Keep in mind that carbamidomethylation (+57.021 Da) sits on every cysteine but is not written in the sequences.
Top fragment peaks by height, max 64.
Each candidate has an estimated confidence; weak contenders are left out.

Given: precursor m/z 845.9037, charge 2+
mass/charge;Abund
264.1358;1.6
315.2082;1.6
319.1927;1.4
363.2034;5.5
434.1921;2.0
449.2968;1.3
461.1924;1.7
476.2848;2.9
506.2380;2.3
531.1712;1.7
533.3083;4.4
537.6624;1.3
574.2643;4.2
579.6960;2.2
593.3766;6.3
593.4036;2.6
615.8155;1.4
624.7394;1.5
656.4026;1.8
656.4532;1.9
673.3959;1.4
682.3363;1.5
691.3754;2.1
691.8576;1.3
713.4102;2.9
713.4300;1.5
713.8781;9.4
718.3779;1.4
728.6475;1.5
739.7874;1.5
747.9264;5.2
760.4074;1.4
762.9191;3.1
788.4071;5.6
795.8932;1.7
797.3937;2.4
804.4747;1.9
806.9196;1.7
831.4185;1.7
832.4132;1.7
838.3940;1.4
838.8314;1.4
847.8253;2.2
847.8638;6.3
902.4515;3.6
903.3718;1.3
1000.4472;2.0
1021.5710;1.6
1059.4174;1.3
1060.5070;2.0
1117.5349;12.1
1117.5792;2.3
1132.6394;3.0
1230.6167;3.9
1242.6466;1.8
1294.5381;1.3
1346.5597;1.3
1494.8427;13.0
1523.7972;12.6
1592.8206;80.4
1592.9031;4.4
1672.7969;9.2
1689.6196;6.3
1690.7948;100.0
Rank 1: S(+79.97)PPVLGSAAAS(+79.97)PVHLK
Reliability: 99%
Elemental formula: C69H117N19O26P2
Calculated monoisotopic mass: 1689.7892 Da
Explained intensity: 49%
Bond coverage: 9 of 15
Source protein: B-cell CLL/lymphoma 9 protein (BCL9, O00512)
Residues: 907-922
Residues the ladder does not order: P3-V4, S7-A8, A10-S11, P12-V13, H14-K16
Assignments: 264.1358 -> b3-98; 363.2034 -> b4-98; 476.2848 -> b5-98; 533.3083 -> b6-98; 574.2643 -> b5; 593.3766 -> y5; 615.8155 -> y12^2+; 691.3754 -> b8-98; 713.4102 -> y15-98^2+; 713.8781 -> y14^2+; 804.4747 -> y8-98; 831.4185 -> y7; 902.4515 -> y8; 1000.4472 -> b11-98; 1060.5070 -> y10; 1117.5349 -> y11; 1132.6394 -> y12-98; 1230.6167 -> y12; 1294.5381 -> b13; 1523.7972 -> y15; 1690.7948 -> precursor

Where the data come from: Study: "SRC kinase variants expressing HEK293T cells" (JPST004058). The biological source of the sample is Homo sapiens. Sample details: strain: HEK293T; material: cell lysate; extract: TiO2 phosphopeptide enrichment. The protein sample was treated with trypsin for digestion.